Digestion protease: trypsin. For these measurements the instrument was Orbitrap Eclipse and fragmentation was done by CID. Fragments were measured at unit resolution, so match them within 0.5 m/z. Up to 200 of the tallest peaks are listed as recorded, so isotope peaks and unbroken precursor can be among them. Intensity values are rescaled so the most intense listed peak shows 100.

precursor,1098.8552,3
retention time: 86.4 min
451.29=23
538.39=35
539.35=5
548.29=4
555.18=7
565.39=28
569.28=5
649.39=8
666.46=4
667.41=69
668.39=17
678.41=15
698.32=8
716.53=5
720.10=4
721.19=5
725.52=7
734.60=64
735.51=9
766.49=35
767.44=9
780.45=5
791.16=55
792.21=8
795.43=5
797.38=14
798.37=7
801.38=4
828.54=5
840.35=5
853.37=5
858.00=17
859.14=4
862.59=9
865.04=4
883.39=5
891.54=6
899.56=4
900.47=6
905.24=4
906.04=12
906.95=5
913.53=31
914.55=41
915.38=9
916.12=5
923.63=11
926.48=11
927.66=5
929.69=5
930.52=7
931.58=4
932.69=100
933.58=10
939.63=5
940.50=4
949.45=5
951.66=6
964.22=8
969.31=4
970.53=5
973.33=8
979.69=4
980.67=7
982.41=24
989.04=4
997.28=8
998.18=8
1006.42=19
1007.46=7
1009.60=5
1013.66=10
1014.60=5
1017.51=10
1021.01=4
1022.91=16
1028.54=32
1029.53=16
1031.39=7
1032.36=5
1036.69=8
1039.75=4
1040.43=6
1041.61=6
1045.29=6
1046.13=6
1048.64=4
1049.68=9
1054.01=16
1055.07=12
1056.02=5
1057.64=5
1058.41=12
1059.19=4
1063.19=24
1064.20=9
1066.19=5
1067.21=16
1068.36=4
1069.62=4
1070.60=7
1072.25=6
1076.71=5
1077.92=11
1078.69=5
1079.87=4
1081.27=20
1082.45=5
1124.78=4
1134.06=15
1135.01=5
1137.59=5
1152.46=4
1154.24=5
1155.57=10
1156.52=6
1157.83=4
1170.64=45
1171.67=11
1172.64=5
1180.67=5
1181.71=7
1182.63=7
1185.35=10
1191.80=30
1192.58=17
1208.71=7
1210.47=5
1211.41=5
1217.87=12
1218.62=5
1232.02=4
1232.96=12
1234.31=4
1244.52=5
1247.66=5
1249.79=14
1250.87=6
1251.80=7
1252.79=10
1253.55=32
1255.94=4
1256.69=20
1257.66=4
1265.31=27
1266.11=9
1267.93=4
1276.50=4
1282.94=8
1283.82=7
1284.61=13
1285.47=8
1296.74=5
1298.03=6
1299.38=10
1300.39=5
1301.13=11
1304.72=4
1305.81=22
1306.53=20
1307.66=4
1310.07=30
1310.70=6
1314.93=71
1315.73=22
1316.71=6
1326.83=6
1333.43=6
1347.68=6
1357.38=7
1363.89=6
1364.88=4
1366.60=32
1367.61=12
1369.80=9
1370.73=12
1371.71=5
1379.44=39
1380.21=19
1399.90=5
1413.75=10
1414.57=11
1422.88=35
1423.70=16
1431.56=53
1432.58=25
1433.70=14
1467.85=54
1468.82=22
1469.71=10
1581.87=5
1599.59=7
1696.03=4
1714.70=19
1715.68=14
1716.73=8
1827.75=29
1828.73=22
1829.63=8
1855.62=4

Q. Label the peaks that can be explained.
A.
451.29 y1
538.39 y2
667.41 y3
766.49 y4
913.53 y5
1028.54 y6
1170.64 y8
1370.73 y10
1467.85 y11
734.60 y11^2+
791.16 y12^2+
932.69 y15^2+
1070.60 y17^2+
1185.35 y19^2+
1249.79 y20^2+
1299.38 y21^2+
569.28 b5
698.32 b6
797.38 b7
926.48 b8
1040.43 b9
1155.57 b10
1284.61 b11
1431.56 b12
1599.59 b14
1714.70 b15
858.00 b15^2+
1827.75 b16
914.55 b16^2+
1063.19 b19^2+
1134.06 b21^2+
1191.80 b22^2+
1265.31 b23^2+
1314.93 b24^2+
1379.44 b25^2+
1422.88 b26^2+
649.39 y3-H2O
923.63 y15-H2O^2+
1414.57 b12-NH3
1054.01 b19-H2O^2+
1305.81 b24-H2O^2+
1413.75 b26-H2O^2+
1006.42 b18^2+ or y16^2+
539.35 y2 isotope
668.39 y3 isotope
767.44 y4 isotope
798.37 b7 isotope
927.66 b8 isotope
1029.53 y6 isotope
1156.52 b10 isotope
1171.67 y8 isotope
1285.47 b11 isotope
1371.71 y10 isotope
1432.58 b12 isotope
1468.82 y11 isotope
1715.68 b15 isotope
1828.73 b16 isotope

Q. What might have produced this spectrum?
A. {"SHC(+57.02)IAEVENDEM(+15.99)PADLPSLAADFVESK(+304.21)": "99%"}